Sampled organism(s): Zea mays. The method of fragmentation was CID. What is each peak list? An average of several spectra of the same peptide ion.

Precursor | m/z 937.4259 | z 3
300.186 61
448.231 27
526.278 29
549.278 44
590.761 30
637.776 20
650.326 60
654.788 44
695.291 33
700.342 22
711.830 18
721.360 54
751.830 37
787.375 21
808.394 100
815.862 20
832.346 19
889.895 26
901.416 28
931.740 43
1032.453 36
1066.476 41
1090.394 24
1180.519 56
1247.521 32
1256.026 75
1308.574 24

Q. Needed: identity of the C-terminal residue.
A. Lysine (K).

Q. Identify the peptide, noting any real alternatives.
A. TVVPESSSNMNQDLQNEESATTSDVK
Confidence in the match: 0.99
Lower-ranked matches: -

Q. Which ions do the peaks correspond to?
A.
448.231 y4
549.278 y5
650.326 y6
721.360 y7
808.394 y8
1066.476 y10
1180.519 y11
590.761 y11(2+)
1308.574 y12
654.788 y12(2+)
889.895 y16(2+)
1256.026 y23(2+)
300.186 b3
526.278 b5
700.342 b7
787.375 b8
901.416 b9
1032.453 b10
1247.521 y23-NH3(2+)
931.740 precursor-NH3(3+)

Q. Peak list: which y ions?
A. y4, y5, y6, y7, y8, y10, y11, y12, y16 and y23.

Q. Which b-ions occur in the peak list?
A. b3, b5, b7, b8, b9 and b10.

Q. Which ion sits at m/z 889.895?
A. At m/z 889.895 the ion is y16(2+), which denotes the last 16 residues (NQDLQNEESATTSDVK), charge 2+.

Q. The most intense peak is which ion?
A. m/z 808.394 is due to y8, that is, the last 8 residues (SATTSDVK), charge 1+.